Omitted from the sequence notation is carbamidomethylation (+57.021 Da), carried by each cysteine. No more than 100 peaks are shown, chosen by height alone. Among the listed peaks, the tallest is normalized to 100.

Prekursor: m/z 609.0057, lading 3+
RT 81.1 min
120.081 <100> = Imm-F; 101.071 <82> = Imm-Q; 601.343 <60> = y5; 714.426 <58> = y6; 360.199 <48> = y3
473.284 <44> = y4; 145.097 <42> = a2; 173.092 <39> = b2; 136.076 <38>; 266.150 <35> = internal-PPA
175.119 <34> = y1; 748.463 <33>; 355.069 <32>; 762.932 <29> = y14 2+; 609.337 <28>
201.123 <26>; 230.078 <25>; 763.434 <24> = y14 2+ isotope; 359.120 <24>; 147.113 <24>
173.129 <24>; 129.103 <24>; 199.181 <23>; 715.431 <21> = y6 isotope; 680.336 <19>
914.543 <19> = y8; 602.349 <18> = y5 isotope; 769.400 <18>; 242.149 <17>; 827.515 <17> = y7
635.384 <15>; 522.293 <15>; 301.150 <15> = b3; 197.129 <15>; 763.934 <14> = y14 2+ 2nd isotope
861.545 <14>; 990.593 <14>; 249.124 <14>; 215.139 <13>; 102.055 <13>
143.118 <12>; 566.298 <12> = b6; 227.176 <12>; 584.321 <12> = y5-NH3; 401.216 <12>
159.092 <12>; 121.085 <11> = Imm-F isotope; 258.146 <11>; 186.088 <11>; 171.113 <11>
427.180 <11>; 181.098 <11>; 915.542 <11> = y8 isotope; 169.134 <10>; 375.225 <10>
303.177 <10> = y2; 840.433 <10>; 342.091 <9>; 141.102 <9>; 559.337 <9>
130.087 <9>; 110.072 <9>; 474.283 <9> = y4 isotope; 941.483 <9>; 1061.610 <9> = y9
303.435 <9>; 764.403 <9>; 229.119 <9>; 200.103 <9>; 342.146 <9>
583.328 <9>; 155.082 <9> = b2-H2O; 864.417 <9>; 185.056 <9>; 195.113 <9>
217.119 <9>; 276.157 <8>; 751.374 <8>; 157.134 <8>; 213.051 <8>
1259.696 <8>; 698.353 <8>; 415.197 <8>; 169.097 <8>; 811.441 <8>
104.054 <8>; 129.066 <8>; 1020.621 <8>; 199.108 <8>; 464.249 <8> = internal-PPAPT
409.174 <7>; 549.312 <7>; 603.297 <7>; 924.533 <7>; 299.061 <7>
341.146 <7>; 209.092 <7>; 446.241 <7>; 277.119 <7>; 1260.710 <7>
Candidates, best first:
  TAQPPAPTFSLLQIGQR - very strong, 99%
Intensity explained: 46% | From protein: Calcium-activated chloride channel regulator 1 (Clca1, Q9D7Z6) | Protein positions: 290-306 | Specificity: one end was not made by the enzyme

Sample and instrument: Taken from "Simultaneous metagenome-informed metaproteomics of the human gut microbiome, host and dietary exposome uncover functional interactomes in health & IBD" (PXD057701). Species in the dataset: Homo sapiens and Mus musculus. Digestion of the proteins employed trypsin. Tandem mass spectra were obtained by HCD.